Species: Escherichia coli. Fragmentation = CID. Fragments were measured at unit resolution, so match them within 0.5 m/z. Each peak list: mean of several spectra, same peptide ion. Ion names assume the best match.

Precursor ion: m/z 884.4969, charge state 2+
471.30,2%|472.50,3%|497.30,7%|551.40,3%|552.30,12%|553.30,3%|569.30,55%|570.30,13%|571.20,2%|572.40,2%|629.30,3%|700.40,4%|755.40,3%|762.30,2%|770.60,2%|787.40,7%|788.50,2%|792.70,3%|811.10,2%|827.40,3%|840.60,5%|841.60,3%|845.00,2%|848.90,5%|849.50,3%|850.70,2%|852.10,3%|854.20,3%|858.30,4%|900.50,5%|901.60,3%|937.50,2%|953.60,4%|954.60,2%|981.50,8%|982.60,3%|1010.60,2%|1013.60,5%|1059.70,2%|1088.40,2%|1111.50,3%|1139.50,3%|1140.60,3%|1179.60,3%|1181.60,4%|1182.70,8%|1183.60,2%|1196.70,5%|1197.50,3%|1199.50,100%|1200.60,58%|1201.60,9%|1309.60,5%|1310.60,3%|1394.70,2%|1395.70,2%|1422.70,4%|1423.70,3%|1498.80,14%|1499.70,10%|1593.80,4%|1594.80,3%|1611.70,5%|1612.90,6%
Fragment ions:
  629.30 y6
  700.40 y7
  787.40 y8
  900.50 y9
  1013.60 y10
  1199.50 y11
  1498.80 y14
  569.30 b5
  755.40 b6
  981.50 b8
  1139.50 b10
  1196.70 b11
  1309.60 b12
  1422.70 b13
  1181.60 y11-H2O
  1182.70 y11-NH3
  551.40 b5-H2O
  552.30 b5-NH3
  1179.60 b11-NH3
  553.30 b5-NH3 isotope
  570.30 b5 isotope
  788.50 y8 isotope
  901.60 y9 isotope
  982.60 b8 isotope
  1183.60 y11-NH3 isotope
  1197.50 b11 isotope
  1200.60 y11 isotope
  1310.60 b12 isotope
  1423.70 b13 isotope
  1499.70 y14 isotope
Ranking:
#1 RLPSDWLLSAGLINGR, probability 99%
Modifications: none; Calculated mass: 1766.9792 Da; Intensity explained: 76%; Bond coverage: 10 of 15; Protein's organism: Escherichia coli